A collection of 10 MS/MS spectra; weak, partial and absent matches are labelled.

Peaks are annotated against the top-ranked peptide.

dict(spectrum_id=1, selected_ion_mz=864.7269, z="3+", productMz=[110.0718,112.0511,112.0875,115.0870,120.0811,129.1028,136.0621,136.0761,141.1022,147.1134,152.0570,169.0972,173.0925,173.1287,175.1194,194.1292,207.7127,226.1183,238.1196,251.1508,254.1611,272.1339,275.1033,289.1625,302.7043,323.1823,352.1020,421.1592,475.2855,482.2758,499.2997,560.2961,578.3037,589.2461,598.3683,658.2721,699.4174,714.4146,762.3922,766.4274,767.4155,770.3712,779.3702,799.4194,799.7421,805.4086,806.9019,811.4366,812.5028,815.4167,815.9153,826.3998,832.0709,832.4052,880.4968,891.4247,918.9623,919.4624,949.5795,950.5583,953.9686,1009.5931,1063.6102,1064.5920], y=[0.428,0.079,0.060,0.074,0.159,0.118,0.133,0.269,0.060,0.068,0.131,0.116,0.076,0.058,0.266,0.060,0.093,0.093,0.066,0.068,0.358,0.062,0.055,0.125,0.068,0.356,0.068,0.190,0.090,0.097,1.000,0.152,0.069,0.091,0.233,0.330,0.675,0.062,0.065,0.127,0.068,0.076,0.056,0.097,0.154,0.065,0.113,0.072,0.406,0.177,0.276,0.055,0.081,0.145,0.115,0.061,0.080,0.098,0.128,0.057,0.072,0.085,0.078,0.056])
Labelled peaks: y1+ +R = 175.1194 | y3+ +GG = 289.1625 | y5+ +PI = 499.2997 | y6+ +V = 598.3683 | y7+ +T = 699.4174 | y8+ +L = 812.5028 | y9++ +H = 475.2855 | y10+ +N = 1063.6102 | y15++ = 762.3922 | y18++ +PTD = 918.9623 | b2+ +PR = 254.1611 | b3+ +S[+79.9663] = 421.1592 | b5+ +PA = 589.2461 | y3-NH3+ = 272.1339 | y5-NH3+ = 482.2758 | b3-H3PO4+ = 323.1823 | b6-H3PO4+ = 658.2721 | parent-H3PO4+++ = 832.0709 | int(PA-CO) = 141.1022 | int(PA) = 169.0972 | int(HL) = 251.1508 | imm H = 110.0718 | imm R-NH3 = 112.0875 | parent-H3PO4+++ isotope = 832.4052 | y18++ isotope = 919.4624
Assignment: PRS[+79.9663]PAS[+79.9663]PTDASSNTNHLTVPIGGR (prob. 0.75); PRS[+79.9663]PASPTDAS[+79.9663]SNTNHLTVPIGGR (prob. 0.05); PRS[+79.9663]PASPTDASS[+79.9663]NTNHLTVPIGGR (prob. 0.05)

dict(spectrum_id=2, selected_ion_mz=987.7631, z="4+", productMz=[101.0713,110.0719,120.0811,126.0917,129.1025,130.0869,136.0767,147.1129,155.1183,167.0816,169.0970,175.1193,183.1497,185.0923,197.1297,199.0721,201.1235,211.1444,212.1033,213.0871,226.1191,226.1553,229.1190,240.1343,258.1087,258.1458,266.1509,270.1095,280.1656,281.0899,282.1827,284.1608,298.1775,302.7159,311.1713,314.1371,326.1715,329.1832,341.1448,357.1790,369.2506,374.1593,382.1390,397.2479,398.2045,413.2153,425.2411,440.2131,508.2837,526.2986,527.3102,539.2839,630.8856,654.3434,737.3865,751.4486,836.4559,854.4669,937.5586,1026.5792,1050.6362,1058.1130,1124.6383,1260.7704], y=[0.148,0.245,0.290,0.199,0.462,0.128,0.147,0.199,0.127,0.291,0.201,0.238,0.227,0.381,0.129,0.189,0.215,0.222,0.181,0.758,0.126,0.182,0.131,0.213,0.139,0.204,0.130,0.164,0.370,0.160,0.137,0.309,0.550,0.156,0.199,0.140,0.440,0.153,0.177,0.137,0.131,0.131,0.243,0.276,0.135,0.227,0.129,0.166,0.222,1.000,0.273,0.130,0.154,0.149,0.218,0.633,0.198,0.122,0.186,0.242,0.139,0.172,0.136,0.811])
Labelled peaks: no ion series assigned
Assignment: no peptide assigned

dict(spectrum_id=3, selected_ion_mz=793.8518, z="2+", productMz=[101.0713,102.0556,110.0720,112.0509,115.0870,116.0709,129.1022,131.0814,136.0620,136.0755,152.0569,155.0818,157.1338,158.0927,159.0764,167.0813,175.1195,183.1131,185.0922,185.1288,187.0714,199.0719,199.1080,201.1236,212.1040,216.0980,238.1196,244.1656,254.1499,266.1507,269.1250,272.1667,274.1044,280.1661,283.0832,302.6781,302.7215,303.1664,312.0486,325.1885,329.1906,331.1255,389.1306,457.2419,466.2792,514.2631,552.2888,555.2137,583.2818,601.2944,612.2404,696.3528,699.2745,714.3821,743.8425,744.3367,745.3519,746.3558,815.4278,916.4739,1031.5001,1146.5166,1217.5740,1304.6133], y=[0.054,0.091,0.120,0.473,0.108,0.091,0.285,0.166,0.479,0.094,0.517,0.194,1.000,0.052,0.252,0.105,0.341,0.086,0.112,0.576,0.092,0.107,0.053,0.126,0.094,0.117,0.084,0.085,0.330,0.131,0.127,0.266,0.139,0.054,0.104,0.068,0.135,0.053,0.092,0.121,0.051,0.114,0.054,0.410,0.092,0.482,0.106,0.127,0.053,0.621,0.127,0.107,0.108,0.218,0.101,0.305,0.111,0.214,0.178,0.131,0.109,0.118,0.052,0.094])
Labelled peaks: y5+ = 555.2137 | y6+ +G = 612.2404 | y7+ +S = 699.2745 | b2+ +AL = 185.1288 | b3+ +S = 272.1667 | y1-H2O+ = 129.1022 | y3-H3PO4+ = 303.1664 | y5-H3PO4+ = 457.2419 | y6-H3PO4+ = 514.2631 | y7-H3PO4+ = 601.2944 | y8-H3PO4+ = 714.3821 | y9-H3PO4+ = 815.4278 | y10-H3PO4+ = 916.4739 | y11-H3PO4+ = 1031.5001 | y12-H3PO4+ = 1146.5166 | y13-H3PO4+ = 1217.5740 | y14-H3PO4+ = 1304.6133 | b3-H2O+ = 254.1499 | b4-H2O+ = 325.1885 | a2+ = 157.1338 | a3+ = 244.1656 | int(SA-CO) = 131.0814 | int(GP) = 155.0818 | int(SA) = 159.0764 | int(LS-H2O) = 183.1131 | int(AD) = 187.0714 | int(LS) = 201.1236 | int(GPG) = 212.1040 | int(SAD) = 274.1044 | int(SADD) = 389.1306
Assignment: ALSADDTTLSGPGSS[+79.9663]K (prob. 0.65); ALSADDTTLSGPGS[+79.9663]SK (prob. 0.30)

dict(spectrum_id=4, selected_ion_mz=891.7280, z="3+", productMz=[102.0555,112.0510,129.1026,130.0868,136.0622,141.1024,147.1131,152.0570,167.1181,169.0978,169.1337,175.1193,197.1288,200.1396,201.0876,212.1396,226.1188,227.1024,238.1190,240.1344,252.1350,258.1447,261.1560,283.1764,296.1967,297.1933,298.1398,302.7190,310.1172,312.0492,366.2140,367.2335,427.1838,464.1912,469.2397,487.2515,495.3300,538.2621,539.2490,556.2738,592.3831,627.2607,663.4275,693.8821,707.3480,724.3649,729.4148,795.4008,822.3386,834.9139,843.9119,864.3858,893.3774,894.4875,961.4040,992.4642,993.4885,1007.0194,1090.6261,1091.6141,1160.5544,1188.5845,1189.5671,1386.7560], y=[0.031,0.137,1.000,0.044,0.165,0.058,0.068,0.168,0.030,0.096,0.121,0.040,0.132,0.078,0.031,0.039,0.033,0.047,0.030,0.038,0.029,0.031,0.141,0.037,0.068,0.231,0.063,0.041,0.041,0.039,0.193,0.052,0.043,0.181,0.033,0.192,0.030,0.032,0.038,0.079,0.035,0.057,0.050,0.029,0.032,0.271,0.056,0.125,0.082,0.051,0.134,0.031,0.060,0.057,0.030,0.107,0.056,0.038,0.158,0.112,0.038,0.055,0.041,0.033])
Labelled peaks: y1+ +K = 147.1131 | y2+ +N = 261.1560 | y4+ +PE = 487.2515 | y7+ +PAS[+79.9663] = 822.3386 | y8+ +A = 893.3774 | b2+ +KT[+79.9663] = 310.1172 | y1-H2O+ = 129.1026 | y1-NH3+ = 130.0868 | y4-H2O+ = 469.2397 | y5-H3PO4+ = 556.2738 | y7-H3PO4+ = 724.3649 | y8-H3PO4+ = 795.4008 | y20-H3PO4++ = 1007.0194 | b2-H3PO4+ = 212.1396 | b3-H3PO4+ = 283.1764 | b4-H3PO4+ = 464.1912 | b9-H3PO4+ = 961.4040 | int(APA) = 240.1344 | int(PVV) = 296.1967 | int(PAK) = 297.1933 | int(PAE) = 298.1398 | int(PVVA) = 367.2335 | int(PAEE) = 427.1838 | int(PAKPVV) = 592.3831 | int(PAEEAE) = 627.2607 | imm E = 102.0555
Assignment: KT[+79.9663]AT[+79.9663]PAEEAEPAKPVVAPAS[+79.9663]PENK picked at isotope +1 (prob. 0.99)

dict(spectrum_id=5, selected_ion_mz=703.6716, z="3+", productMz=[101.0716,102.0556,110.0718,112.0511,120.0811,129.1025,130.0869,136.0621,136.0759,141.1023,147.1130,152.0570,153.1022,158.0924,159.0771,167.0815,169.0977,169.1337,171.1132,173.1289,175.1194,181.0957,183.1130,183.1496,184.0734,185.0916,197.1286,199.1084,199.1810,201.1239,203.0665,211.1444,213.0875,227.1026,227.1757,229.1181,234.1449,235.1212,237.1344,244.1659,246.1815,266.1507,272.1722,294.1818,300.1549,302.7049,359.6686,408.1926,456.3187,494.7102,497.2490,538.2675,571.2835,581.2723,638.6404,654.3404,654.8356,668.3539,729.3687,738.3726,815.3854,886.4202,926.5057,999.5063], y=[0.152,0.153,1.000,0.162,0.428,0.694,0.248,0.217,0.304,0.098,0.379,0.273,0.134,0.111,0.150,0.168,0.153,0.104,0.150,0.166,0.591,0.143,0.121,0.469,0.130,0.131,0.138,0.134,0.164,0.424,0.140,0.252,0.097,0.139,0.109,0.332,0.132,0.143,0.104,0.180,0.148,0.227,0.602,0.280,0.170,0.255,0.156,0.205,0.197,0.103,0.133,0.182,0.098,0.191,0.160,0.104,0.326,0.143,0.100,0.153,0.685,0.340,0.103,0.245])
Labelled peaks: no ion series assigned
Assignment: unidentified

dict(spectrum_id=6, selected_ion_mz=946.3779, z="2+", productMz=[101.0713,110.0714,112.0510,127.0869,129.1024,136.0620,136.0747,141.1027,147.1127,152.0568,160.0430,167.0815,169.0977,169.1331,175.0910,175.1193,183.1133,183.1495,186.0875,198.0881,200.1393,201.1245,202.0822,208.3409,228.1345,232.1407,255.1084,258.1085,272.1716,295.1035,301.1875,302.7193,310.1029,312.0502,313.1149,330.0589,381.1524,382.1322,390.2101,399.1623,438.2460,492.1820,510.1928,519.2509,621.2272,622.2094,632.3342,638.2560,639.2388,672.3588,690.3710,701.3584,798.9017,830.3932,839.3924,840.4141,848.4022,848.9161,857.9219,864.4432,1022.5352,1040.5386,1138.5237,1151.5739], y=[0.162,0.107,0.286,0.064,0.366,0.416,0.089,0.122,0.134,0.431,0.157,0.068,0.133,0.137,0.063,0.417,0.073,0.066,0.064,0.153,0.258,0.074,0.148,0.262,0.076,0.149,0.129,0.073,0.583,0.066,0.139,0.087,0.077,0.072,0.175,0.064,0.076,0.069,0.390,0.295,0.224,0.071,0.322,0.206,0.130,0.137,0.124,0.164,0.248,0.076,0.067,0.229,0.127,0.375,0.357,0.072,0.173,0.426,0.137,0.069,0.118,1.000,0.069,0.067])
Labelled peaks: y1+ +R = 175.1193 | y2+ +G = 232.1407 | y4+ +GT = 390.2101 | y5+ +E = 519.2509 | y6+ +I = 632.3342 | y10+ = 1138.5237 | b2+ +QG = 186.0875 | y7-H3PO4+ = 701.3584 | y10-H3PO4+ = 1040.5386 | b3-H3PO4+ = 255.1084 | b5-H3PO4+ = 399.1623 | a1+ = 101.0713
Assignment: QGS[+79.9663]GSQEPLES[+79.9663]IEGTGR (prob. 0.75); QGSGS[+79.9663]QEPLES[+79.9663]IEGTGR (prob. 0.25)

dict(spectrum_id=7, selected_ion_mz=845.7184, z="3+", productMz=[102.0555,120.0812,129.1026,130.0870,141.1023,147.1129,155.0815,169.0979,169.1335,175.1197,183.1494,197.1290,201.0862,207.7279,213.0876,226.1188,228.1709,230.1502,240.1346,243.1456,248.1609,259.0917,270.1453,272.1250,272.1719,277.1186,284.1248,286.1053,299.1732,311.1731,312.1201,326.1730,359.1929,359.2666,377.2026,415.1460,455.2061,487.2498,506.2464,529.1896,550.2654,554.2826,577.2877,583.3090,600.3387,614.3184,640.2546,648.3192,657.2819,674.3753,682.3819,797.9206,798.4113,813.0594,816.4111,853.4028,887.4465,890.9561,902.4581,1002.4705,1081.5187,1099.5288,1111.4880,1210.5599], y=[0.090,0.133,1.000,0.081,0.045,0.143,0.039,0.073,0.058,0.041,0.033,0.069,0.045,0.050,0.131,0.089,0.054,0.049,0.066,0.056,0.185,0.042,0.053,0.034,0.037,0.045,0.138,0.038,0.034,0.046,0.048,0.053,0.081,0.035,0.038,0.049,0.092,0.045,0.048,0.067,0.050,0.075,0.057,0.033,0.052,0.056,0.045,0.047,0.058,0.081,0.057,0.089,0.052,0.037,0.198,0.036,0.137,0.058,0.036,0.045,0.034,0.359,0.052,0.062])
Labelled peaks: y1+ +K = 147.1129 | y2+ +T = 248.1609 | y3+ +E = 377.2026 | y4+ +E = 506.2464 | y5+ +A = 577.2877 | y6+ +A = 648.3192 | y8+ +PA = 816.4111 | y9+ +A = 887.4465 | y10+ +D = 1002.4705 | y11+ +P = 1099.5288 | y11++ = 550.2654 | y12++ +K = 614.3184 | y17++ = 890.9561 | y1-H2O+ = 129.1026 | y1-NH3+ = 130.0870 | y2-H2O+ = 230.1502 | y3-H2O+ = 359.1929 | y8-H2O+ = 798.4113 | y11-H2O+ = 1081.5187 | b3-H3PO4+ = 286.1053 | b4-H3PO4+ = 415.1460 | b5-H3PO4+ = 529.1896 | b6-H3PO4+ = 657.2819 | b8-H3PO4+ = 853.4028 | b10-H3PO4+ = 1111.4880 | b11-H3PO4+ = 1210.5599 | parent-H3PO4+++ = 813.0594 | int(APA) = 240.1346 | int(AAE) = 272.1250 | int(PDA) = 284.1248 | int(APAA) = 311.1731 | int(PVE) = 326.1730 | int(PVEEV) = 554.2826 | int(PVEEVK) = 682.3819 | imm E = 102.0555
Assignment: S[+79.9663]DTENKPVEEVKPDAPAAAEETK (prob. 0.65); SDT[+79.9663]ENKPVEEVKPDAPAAAEETK (prob. 0.35)

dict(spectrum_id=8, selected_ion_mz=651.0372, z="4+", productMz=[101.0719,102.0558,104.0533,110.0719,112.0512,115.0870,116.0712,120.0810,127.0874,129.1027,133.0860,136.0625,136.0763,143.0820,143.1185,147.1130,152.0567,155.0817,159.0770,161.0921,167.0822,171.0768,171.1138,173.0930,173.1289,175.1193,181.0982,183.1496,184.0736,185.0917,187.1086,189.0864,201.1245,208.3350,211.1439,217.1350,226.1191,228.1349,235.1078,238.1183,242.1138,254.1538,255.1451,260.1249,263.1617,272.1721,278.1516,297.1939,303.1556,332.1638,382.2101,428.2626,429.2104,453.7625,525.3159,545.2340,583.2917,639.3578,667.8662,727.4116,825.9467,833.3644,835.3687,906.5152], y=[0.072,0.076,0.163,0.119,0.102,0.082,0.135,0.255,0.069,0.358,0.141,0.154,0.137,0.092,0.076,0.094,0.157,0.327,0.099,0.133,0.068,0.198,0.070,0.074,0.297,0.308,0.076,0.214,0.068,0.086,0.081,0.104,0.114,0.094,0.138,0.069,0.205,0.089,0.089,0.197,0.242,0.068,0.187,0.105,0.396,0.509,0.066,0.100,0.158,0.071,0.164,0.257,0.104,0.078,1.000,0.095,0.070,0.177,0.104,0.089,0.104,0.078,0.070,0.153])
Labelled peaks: no ion series assigned
Assignment: not identified

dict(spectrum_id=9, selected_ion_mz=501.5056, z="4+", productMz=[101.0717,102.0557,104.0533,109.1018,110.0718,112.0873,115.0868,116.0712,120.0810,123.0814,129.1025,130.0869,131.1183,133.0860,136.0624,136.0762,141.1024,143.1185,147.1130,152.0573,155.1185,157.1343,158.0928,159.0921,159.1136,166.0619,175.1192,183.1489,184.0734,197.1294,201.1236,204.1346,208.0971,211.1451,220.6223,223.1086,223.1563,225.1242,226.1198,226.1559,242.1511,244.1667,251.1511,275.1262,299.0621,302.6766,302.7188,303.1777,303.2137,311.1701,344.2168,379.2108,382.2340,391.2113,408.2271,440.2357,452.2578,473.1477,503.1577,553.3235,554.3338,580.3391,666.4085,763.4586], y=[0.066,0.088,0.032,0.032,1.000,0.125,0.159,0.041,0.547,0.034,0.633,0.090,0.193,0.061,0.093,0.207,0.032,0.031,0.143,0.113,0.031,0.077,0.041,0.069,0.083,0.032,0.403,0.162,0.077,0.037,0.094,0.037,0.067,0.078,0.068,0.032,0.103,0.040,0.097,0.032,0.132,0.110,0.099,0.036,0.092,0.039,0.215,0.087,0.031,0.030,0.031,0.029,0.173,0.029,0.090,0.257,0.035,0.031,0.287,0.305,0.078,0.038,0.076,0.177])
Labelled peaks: no ion series assigned
Assignment: not identified

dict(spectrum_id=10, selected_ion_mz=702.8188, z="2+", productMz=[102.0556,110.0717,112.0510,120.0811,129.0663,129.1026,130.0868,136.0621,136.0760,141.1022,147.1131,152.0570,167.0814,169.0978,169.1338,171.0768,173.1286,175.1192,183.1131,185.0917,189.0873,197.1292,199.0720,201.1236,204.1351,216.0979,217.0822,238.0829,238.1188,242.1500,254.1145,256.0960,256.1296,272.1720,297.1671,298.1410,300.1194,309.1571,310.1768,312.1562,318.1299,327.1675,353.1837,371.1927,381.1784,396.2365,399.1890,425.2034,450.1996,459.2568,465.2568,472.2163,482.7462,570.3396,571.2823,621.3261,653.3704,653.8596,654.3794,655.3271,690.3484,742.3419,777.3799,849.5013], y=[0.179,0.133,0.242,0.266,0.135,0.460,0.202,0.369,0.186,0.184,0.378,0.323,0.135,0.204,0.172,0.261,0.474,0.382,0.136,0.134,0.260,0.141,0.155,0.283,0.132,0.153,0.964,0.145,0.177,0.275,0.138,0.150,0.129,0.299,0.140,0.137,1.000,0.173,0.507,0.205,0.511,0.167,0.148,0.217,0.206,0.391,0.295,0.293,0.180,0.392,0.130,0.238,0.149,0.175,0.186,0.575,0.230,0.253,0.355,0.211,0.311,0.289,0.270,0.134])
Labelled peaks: y1+ +K = 147.1131 | y2+ +Y = 310.1768 | y3+ +D = 425.2034 | y5+ +PV = 621.3261 | b2+ +TD = 217.0822 | b3+ +T = 318.1299 | y1-H2O+ = 129.1026 | y1-NH3+ = 130.0868 | y6-H3PO4+ = 690.3484 | y7-H3PO4+ = 777.3799 | b2-H2O+ = 199.0720 | b3-H2O+ = 300.1194 | b4-H2O+ = 399.1890 | a2+ = 189.0873 | int(PVD) = 312.1562 | imm Y = 136.0760
Assignment: TDTVISS[+79.9663]PVDYK (prob. 0.75); TDTVIS[+79.9663]SPVDYK (prob. 0.20)

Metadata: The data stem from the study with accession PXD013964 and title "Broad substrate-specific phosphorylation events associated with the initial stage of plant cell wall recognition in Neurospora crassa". Sample species: Neurospora crassa. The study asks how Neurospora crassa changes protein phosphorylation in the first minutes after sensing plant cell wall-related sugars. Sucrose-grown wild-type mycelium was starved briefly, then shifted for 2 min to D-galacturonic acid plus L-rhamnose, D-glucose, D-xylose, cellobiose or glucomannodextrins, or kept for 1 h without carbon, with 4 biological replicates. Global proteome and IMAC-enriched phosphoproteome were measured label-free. The instrument in this experiment was Q Exactive.